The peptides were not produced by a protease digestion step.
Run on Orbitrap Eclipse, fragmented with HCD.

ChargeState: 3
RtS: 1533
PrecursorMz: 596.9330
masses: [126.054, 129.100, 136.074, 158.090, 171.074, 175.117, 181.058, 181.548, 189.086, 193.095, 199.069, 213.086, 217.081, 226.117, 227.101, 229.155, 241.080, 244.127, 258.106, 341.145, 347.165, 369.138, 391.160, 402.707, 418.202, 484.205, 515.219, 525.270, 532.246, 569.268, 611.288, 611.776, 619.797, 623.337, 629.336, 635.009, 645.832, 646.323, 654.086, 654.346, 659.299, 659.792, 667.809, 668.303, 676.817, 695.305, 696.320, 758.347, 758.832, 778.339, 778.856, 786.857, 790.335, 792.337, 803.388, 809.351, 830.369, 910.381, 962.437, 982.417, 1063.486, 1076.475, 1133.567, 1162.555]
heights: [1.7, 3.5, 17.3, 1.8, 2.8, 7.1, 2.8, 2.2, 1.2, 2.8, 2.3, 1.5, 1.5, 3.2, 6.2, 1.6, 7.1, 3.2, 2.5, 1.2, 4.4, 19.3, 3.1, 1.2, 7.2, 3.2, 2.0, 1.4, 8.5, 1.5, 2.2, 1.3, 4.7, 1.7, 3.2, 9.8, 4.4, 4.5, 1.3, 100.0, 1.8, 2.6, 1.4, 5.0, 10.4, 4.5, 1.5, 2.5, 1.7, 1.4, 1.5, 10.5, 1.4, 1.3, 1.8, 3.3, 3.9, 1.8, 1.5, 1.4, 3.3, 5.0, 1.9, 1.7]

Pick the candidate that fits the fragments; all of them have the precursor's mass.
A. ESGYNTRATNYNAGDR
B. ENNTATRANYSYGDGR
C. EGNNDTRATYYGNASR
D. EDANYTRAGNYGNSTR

Choice A, ESGYNTRATNYNAGDR. The counts of b and y ions that match are 13 for A, 4 for B, 2 for C and 2 for D.

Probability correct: 99%
Labelled peaks: immonium Y 136.074 | y14 2+ 786.857 | y12 2+ 676.817 | y5 532.246 | y4 418.202 | y1 175.117 | b10-H2O 1076.475 | y12-NH3 2+ 668.303 | y11 2+ 619.797 | y6 695.305 | y3 347.165 | y15 2+ 830.369 | y7 809.351 | y13 2+ 758.347 | b2-H2O 199.069 | y11-NH3 2+ 611.288 | y5-NH3 515.219 | y1-NH3 158.090 | y8 910.381 | b9-H2O 962.437 | b2 217.081 | y10 2+ 569.268 | y14-NH3 2+ 778.339 | y12-H2O 2+ 667.809 | b7-H2O 790.335 | a2 189.086